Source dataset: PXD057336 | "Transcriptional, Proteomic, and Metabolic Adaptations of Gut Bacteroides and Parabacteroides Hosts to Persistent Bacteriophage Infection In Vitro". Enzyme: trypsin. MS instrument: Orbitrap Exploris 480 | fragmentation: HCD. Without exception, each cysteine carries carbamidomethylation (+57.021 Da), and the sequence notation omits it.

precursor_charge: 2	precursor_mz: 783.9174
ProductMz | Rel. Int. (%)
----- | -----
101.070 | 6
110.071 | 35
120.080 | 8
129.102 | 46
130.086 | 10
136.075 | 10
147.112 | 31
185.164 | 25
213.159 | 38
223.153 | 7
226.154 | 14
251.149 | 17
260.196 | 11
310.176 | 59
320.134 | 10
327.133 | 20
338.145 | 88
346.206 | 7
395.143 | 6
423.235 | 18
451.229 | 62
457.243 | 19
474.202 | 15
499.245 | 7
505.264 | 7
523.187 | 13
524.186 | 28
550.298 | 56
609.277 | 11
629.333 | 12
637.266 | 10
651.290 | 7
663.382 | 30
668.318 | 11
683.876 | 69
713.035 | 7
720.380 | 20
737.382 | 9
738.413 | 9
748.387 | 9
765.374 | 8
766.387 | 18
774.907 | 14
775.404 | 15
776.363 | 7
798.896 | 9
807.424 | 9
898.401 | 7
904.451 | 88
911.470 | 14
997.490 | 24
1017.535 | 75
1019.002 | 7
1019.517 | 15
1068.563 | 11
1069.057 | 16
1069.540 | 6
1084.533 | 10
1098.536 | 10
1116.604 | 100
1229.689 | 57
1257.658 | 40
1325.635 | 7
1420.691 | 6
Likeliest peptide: AEHLVLPRPEDYK
P(correct): 99%
Next best: none close
PTMs: none; Elemental formula: C71H111N19O21; Theoretical neutral mass: 1565.8202 Da; Error: +0.0 ppm; Precursor neutral mass: 1565.820 Da
Assignments: y(1) (147.11), y(2) (310.18), y(7) (904.45), y(8) (1017.54), y(9) (1116.60), y(10) (1229.69), y(11)^2 (683.88), b(3) (338.15), b(4) (451.23), b(5) (550.30), b(6) (663.38), b(11) (1257.66), b(11)^2 (629.33), y(1)-18 (129.10), y(1)-17 (130.09), b(3)-18 (320.13), a(4) (423.24), prec-18^2 (774.91), prec-17^2 (775.40), internal LV-28 (185.16), internal LV (213.16), internal HL-28 (223.15), internal HL (251.15), H immonium (110.07), Y immonium (136.08)